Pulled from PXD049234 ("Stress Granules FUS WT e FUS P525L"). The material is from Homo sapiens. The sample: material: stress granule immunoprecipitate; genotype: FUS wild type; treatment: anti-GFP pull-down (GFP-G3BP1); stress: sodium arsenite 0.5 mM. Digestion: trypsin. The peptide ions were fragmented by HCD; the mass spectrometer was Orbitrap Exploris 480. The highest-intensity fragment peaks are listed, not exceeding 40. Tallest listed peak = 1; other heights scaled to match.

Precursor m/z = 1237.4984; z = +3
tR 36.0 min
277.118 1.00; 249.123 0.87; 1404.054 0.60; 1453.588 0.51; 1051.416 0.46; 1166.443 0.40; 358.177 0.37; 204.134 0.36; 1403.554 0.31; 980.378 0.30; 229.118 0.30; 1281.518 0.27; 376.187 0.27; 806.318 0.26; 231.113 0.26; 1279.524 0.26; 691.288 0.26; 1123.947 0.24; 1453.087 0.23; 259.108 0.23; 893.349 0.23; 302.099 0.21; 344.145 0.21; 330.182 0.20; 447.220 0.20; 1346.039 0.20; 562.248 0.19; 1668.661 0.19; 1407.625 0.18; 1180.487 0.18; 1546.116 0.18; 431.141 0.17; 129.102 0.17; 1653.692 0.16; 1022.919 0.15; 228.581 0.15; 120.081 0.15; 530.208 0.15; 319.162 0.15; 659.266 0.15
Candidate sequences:
#1 EFVEDGEVDESDISDFEDMDKLDASSDEDQDGK (confident, 99%)
Chemical formula: C151H224N36O71S | Calculated monoisotopic mass: 3709.4745 Da | Precursor mass error: -0.3 ppm | Source protein: Protein MAK16 homolog (MAK16, Q9BXY0) | Position in protein: 219-251 | Species: Homo sapiens | Neutral mass: 3709.473 Da
Labelled peaks:
277.118 1.00 <b2>; 249.123 0.87 <a2>; 1404.054 0.60 <y25++ isotope>; 1453.588 0.51 <b26++ isotope>; 1051.416 0.46 <y10>; 1166.443 0.40 <y11>; 358.177 0.37 <b3-H2O>; 204.134 0.36 <y2>; 1403.554 0.31 <y25++>; 980.378 0.30 <y9>; 229.118 0.30 <internal VE>; 1281.518 0.27 <y23++>; 376.187 0.27 <b3>; 806.318 0.26 <b7>; 231.113 0.26 <n/a>; 1279.524 0.26 <y12>; 691.288 0.26 <y6>; 1123.947 0.24 <y20++>; 1453.087 0.23 <b26++>; 259.108 0.23 <b2-H2O>; 893.349 0.23 <y8>; 302.099 0.21 <internal EDG>; 344.145 0.21 <internal VED>; 330.182 0.20 <n/a>; 447.220 0.20 <y4>; 1346.039 0.20 <y24++>; 562.248 0.19 <y5>; 1668.661 0.19 <n/a>; 1407.625 0.18 <y13>; 1180.487 0.18 <y21++>; 1546.116 0.18 <y28++>; 431.141 0.17 <internal EDGE>; 129.102 0.17 <y1-H2O>; 1653.692 0.16 <y15>; 1022.919 0.15 <y18++>; 228.581 0.15 <n/a>; 120.081 0.15 <imm F>; 530.208 0.15 <n/a>; 319.162 0.15 <y3>; 659.266 0.15 <b6-H2O>